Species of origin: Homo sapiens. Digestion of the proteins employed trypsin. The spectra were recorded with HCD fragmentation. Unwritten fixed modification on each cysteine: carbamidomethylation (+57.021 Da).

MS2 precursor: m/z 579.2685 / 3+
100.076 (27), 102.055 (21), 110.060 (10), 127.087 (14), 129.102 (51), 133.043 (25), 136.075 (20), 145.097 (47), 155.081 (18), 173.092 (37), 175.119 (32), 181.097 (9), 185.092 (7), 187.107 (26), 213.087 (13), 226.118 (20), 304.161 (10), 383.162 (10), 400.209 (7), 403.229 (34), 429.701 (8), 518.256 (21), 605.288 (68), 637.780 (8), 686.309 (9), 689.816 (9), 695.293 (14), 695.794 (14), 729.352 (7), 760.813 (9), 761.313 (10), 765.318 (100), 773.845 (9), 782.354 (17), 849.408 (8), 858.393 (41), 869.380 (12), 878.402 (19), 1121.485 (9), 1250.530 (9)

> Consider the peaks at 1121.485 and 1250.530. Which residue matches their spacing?
The distance between the peaks is 129.045, which fits the residue mass of glutamate (E), 129.043.

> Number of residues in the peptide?
15 residues in total.

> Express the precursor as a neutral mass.
1734.784 Da; that is (m/z − 1.00728) times 3.

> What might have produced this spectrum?
ATANKENELCSDVER (99%)

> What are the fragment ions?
[(102.055, "immonium E"), (133.043, "immonium C(cam)"), (145.097, "a(2)"), (155.081, "b(2)-H2O"), (173.092, "b(2)"), (175.119, "y(1)"), (226.118, "b(3)-H2O"), (304.161, "y(2)"), (383.162, "y(6)^2"), (403.229, "y(3)"), (429.701, "b(8)^2"), (518.256, "y(4)"), (605.288, "y(5)"), (689.816, "y(11)^2"), (729.352, "b(7)"), (765.318, "y(6)"), (773.845, "y(13)-NH3^2"), (782.354, "y(13)^2"), (858.393, "b(8)"), (878.402, "y(7)"), (1121.485, "y(9)"), (1250.530, "y(10)")]